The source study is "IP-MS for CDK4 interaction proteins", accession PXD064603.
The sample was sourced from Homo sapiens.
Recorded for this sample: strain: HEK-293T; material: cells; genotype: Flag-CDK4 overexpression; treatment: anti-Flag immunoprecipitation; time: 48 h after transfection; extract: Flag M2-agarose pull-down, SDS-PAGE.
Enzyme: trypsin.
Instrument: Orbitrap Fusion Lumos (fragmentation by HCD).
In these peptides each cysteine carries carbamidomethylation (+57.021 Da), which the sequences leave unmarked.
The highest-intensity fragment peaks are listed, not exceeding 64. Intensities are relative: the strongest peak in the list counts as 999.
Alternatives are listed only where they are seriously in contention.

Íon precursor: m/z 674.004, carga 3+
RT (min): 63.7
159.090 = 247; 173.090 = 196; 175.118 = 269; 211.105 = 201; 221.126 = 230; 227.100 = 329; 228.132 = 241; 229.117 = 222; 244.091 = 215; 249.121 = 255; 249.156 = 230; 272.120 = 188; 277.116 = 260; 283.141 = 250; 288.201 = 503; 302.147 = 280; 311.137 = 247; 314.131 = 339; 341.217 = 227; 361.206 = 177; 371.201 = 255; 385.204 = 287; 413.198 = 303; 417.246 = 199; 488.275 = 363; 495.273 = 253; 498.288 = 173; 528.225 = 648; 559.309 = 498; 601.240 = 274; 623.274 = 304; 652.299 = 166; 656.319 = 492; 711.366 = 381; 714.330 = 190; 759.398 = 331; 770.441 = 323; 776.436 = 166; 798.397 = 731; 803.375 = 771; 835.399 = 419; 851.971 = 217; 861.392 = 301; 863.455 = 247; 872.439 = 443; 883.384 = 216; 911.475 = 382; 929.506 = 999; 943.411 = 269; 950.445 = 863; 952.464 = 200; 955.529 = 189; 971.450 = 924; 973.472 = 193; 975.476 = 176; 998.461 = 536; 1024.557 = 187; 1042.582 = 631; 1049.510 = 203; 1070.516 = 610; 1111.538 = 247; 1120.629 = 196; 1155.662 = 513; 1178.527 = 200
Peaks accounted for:
| m/z | ion |
|---|---|
| 971.45 | b8 |
| 950.45 | y8 |
| 803.38 | y7 |
| 1070.52 | b9 |
| 288.20 | y2 |
| 559.31 | y5 |
| 656.32 | y6-H2O |
| 488.28 | y4 |
| 413.20 | b7-NH3²⁺ |
| 385.20 | internal-AAEI |
| 601.24 | b5 |
| 175.12 | y1 |
| 229.12 | b2 |
| 1049.51 | y9 |
| 211.11 | b2-H2O |
| 417.25 | y3 |
| 714.33 | b6 |
| 272.12 | internal-AAE |
First choice: [+27.9949]-VTQDELKEVFEDAAEIR
Estimated confidence: 80%
Next best: VT[+27.9949]QDELKEVFEDAAEIR, 5%
Source protein: Nucleolin (NCL, P19338)
Protein positions: 404-420
Taxon: Homo sapiens
Precursor neutral mass: 2018.990 Da